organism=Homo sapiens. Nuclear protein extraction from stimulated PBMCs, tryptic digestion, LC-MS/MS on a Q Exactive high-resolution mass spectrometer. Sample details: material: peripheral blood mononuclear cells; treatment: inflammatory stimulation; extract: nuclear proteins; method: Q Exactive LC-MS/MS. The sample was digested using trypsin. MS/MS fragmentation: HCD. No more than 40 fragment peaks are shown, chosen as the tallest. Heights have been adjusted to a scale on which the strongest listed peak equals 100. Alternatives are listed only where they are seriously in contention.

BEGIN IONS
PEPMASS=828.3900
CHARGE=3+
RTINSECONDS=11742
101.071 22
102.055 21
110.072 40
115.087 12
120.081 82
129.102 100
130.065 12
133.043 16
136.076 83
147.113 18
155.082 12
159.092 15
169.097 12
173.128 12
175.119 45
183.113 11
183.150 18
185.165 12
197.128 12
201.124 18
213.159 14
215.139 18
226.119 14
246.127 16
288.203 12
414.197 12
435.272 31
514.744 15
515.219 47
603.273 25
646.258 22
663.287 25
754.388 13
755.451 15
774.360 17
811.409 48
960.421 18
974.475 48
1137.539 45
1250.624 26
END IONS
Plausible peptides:
  AGRDDMKADC(+57.02)ILYYGFGDIFR 0.99
Mods: carbamidomethylation on C10; Molecular formula: C110H163N29O33S2; Mass error: +2.9 ppm; Explained intensity: 55%; Bonds covered: 11 of 20; Stretches of unproven order: A1-D5, A8-D9, C10-I11, F16-D18, I19-F20
Peak assignments: y1 at 175.119; y3 at 435.272; y6 at 754.388; y7 at 811.409; y8 at 974.475; y9 at 1137.539; y10 at 1250.624; b5 at 515.219; b6 at 646.258; b7 at 774.360; b9 at 960.421; b8-H2O++ at 414.197; a2 at 101.071; immonium F at 120.081; immonium C(cam) at 133.043; immonium Y at 136.076